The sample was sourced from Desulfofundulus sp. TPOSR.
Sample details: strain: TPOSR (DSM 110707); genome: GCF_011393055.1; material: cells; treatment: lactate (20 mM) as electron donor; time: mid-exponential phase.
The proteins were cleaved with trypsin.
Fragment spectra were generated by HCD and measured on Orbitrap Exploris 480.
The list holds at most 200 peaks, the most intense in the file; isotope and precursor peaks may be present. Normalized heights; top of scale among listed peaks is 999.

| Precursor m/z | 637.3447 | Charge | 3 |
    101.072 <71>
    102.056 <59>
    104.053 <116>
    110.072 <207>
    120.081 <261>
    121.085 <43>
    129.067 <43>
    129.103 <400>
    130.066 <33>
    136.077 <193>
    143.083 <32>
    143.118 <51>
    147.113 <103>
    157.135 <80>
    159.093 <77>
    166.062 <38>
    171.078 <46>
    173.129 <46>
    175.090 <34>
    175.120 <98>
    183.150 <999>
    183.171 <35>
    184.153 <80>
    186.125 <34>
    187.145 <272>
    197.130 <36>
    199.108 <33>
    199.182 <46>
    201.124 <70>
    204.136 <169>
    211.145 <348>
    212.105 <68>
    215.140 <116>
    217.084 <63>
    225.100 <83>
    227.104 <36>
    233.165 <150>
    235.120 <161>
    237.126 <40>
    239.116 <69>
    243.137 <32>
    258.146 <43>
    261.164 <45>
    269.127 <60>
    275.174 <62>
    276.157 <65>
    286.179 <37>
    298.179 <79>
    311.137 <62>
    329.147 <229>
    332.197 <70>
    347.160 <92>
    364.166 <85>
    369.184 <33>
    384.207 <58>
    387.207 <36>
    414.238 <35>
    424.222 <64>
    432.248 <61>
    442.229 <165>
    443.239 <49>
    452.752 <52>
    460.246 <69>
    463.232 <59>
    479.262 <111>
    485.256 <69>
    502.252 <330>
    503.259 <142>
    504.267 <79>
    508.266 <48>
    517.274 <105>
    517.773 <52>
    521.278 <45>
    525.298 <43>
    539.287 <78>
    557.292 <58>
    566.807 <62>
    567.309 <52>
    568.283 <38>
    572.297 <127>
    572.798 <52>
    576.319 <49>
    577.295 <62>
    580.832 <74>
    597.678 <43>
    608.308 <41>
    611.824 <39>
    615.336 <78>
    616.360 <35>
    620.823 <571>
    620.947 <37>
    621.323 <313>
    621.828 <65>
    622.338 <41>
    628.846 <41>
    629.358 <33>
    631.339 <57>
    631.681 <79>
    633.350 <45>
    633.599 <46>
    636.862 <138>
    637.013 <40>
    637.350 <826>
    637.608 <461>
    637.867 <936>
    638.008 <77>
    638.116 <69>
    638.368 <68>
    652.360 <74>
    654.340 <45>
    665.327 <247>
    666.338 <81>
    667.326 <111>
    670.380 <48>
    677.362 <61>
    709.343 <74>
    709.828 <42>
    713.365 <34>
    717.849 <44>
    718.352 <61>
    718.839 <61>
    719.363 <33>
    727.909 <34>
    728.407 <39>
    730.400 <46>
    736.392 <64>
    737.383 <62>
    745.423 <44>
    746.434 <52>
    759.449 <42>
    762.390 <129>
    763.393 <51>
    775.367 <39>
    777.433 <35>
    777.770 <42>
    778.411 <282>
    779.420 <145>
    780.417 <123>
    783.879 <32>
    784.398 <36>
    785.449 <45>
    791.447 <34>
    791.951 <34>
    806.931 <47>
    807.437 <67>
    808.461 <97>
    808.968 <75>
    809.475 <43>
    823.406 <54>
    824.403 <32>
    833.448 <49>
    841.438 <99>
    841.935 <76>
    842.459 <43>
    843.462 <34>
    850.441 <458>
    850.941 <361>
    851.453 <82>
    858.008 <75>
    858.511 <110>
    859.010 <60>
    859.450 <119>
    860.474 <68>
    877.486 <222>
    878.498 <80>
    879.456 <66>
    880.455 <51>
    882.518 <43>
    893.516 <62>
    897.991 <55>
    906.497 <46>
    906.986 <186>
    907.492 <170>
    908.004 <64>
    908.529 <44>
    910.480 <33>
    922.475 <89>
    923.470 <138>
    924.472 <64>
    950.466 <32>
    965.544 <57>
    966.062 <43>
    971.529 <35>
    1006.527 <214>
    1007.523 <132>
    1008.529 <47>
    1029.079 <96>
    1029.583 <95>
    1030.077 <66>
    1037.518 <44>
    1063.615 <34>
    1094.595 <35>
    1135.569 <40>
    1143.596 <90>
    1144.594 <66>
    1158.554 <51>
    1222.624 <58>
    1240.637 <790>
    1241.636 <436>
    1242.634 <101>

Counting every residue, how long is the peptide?
Peptide length = 19 residues.

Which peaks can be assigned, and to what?
ion	m/z
y1	147.113
y2	204.136
y3	275.174
y4	332.197
y5	479.262
y6	608.308
y7	665.327
y8	778.411
y9	877.486
y10	1006.527
y11	1143.596
y11++	572.297
y12	1240.637
y12++	620.823
y13++	677.362
y16++	806.931
y17++	850.441
y18++	906.986
b2	211.145
b3	298.179
b6	557.292
b7	670.380
b9++	452.752
b10++	517.274
b11++	566.807
y1-H2O	129.103
y2-H2O	186.125
y3-NH3	258.146
y12-H2O	1222.624
y12-H2O++	611.824
y17-H2O++	841.438
y18-H2O++	897.991
b6-H2O	539.287
b7-H2O	652.360
b10-H2O++	508.266
a2	183.150
prec-H2O+++	631.339
int. GA-CO	101.072
int. GA	129.067
int. LS-CO	173.129
int. TI-CO	187.145
int. TI-H2O	197.130
int. LS	201.124
int. TI	215.140
int. PH	235.120
int. SGTT	347.160
int. PHE	364.166
int. PHEV	463.232
int. PHEVI	576.319
imm E	102.056
imm H	110.072
imm F	120.081
imm F M+1	121.085
a2 M+1	184.153
b10++ M+1	517.773
b11++ M+1	567.309
y11++ M+1	572.798
y12++ M+1	621.323
y12++ M+2	621.828
y8 M+1	779.420
y16++ M+1	807.437
y17-H2O++ M+1	841.935
y17++ M+1	850.941
y18++ M+1	907.492
y10 M+1	1007.523
y10 M+2	1008.529
y11 M+1	1144.594
y12 M+1	1241.636
y12 M+2	1242.634

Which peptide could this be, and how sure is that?
PLSGTTIPHEVIGEFGAGK - 99%

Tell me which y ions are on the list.
y1, y2, y3, y4, y5, y6, y7, y8, y9, y10, y11, y12, y13, y16, y17 and y18.

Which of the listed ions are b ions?
b2, b3, b6, b7, b9, b10 and b11.

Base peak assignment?
Assignment for m/z 183.150: a2, i.e. the first 2 residues (PL), charge 1+, minus CO.

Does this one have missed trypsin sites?
Zero missed sites.